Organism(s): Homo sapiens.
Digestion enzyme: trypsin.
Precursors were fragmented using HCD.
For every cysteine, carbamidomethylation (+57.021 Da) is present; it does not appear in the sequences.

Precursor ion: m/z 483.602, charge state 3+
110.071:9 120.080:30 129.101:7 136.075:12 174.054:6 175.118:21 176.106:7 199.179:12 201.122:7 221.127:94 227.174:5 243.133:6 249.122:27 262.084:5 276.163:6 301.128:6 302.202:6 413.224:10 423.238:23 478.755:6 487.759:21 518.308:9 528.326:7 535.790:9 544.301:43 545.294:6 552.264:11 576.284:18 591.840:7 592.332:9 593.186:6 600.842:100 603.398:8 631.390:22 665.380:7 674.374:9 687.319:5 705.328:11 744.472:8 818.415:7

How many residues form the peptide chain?
It has 11 residues.

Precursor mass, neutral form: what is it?
Neutral mass = 3 × (m/z − 1.00728) = 1447.784 Da.

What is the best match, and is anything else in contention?
TFLLEYHTRIR 99%

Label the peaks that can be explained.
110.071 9 imm. H
120.080 30 imm. F
129.101 7 none
136.075 12 imm. Y
174.054 6 none
175.118 21 y1
176.106 7 none
199.179 12 internal LL-CO
201.122 7 none
221.127 94 a2
227.174 5 internal LL
243.133 6 internal LE
249.122 27 b2
262.084 5 none
276.163 6 none
301.128 6 internal YH
302.202 6 none
413.224 10 none
423.238 23 y6^2
478.755 6 y7-H2O^2
487.759 21 y7^2
518.308 9 none
528.326 7 y4-NH3
535.790 9 y8-NH3^2
544.301 43 y8^2
545.294 6 none
552.264 11 none
576.284 18 none
591.840 7 y9-H2O^2
592.332 9 y9-NH3^2
593.186 6 none
600.842 100 y9^2
603.398 8 none
631.390 22 none
665.380 7 y5-NH3
674.374 9 y10^2
687.319 5 none
705.328 11 none
744.472 8 none
818.415 7 none

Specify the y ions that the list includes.
y1, y6, y7, y8, y9 and y10.

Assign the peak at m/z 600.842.
Ion y9^2 is the peak at m/z 600.842: the last 9 residues (LLEYHTRIR), charge 2+.

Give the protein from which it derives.
Sorting nexin-32 (SNX32, Q86XE0), residues 212 to 222.

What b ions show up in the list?
b2.